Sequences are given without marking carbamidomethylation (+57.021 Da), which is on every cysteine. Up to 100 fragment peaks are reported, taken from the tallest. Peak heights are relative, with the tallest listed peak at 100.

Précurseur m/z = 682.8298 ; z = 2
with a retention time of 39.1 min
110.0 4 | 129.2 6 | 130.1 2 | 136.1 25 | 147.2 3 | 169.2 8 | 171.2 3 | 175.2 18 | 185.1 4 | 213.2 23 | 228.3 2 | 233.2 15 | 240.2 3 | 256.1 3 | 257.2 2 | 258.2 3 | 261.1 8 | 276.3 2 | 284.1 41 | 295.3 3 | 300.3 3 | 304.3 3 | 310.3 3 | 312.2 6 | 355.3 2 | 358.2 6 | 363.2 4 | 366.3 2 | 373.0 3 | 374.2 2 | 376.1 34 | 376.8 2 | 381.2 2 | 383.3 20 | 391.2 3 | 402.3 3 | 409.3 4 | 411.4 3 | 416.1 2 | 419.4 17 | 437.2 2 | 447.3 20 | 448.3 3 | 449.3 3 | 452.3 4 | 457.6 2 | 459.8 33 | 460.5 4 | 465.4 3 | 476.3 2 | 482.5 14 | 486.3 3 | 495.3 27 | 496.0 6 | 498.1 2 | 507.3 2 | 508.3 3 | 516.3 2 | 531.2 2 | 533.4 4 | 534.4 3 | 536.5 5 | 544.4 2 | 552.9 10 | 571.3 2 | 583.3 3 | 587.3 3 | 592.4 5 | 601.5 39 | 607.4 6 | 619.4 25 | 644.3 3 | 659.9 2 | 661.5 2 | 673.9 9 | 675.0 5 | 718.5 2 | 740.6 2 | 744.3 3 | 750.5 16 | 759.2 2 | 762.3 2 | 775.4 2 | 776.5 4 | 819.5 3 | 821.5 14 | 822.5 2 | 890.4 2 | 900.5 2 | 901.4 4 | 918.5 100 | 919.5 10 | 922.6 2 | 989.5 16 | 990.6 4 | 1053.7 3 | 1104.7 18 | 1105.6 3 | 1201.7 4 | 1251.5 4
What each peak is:
- y8, 918.5
- y11^2 or y5-18, 601.5
- b3 or y6^2, 376.1
- y8^2, 459.8
- y9^2, 495.3
- y5, 619.4
- b4, 447.3
- y3, 383.3
- y1, 175.2
- y10, 1104.7
- a4, 419.4
- y9, 989.5
- y6, 750.5
- a2, 233.2
- y7, 821.5
- y4, 482.5
- y8 isotope, 919.5
- y10^2, 552.9
- precursor-18^2, 673.9
- b2, 261.1
- y2, 312.2
- b3-18, 358.2
- y11, 1201.7
- y9 isotope, 990.6
- y2-17, 295.3
- y7^2, 411.4
- y10 isotope, 1105.6
- b4 isotope, 448.3
- a5, 516.3
- y7 isotope, 822.5
- y3-17, 366.3
Proposed peptide: YPDAPAMHVAHR (confidence 99%)
Chemical formula: C60H89N19O16S
Monoisotopic mass: 1363.6455 Da
Precursor mass error: -0.4 ppm
Matched intensity: 64%
Cleavages seen: 11 of 11
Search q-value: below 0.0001
Observed mass: 1363.645 Da

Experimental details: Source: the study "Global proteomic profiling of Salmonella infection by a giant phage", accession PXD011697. The material is from Salmonella phage SPN3US. Experimental condition: material: cells; medium: M9CA medium with glucose. The digesting enzyme was trypsin. Note that the instrument was Orbitrap Fusion Lumos. The fragment scans are low resolution (about ±0.5 m/z).